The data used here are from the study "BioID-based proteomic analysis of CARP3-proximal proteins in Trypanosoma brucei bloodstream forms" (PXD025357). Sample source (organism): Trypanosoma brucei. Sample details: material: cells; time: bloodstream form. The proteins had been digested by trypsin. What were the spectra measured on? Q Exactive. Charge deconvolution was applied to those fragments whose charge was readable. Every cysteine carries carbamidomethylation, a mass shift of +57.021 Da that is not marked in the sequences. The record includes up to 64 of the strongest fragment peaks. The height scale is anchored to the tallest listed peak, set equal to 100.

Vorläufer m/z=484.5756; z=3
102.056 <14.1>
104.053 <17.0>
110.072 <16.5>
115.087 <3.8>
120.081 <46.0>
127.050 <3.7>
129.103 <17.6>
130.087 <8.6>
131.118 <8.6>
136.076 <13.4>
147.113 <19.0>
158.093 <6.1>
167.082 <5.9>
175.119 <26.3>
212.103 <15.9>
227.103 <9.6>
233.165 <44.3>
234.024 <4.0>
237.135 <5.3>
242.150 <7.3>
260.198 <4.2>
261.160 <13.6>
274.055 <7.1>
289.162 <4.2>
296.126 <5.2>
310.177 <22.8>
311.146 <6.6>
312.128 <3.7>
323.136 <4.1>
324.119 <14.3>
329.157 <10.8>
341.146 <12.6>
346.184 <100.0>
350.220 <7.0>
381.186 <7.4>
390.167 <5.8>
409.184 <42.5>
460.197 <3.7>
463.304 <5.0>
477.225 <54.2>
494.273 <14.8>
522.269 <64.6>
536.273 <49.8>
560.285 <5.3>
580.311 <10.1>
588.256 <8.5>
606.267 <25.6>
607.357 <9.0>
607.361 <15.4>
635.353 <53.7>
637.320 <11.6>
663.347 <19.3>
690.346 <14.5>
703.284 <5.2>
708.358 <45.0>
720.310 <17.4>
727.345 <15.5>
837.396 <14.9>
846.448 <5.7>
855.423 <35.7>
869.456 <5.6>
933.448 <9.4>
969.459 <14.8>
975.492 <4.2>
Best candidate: GDVHIIPNEMGNR
Conf.: confident
Not ruled out: none
Explained intensity: 51% | Backbone bonds with an ion: 9 of 12 | From protein: Glucose-regulated protein 78, putative (Tb11.02.5450, Q384Q5)
Fragment assignments:
y3 346.184
b5 522.269
y4 477.225
b6 635.353
b4 409.184
y1 175.119
y5 606.267
y6 720.310
M immonium 104.053
H immonium 110.072
internal-PN 212.103
a5 494.273
E immonium 102.056
internal-PNE 341.146
y3-NH3 329.157
a6 607.357
y5-H2O 588.256
a4 381.186
internal-VHI 350.220
y1-NH3 158.093
b8 846.448
internal-VH 237.135
y6-NH3 703.284
internal-VHII 463.304
b9 975.492
y2 289.162
internal-PNE-H2O 323.136
y4-NH3 460.197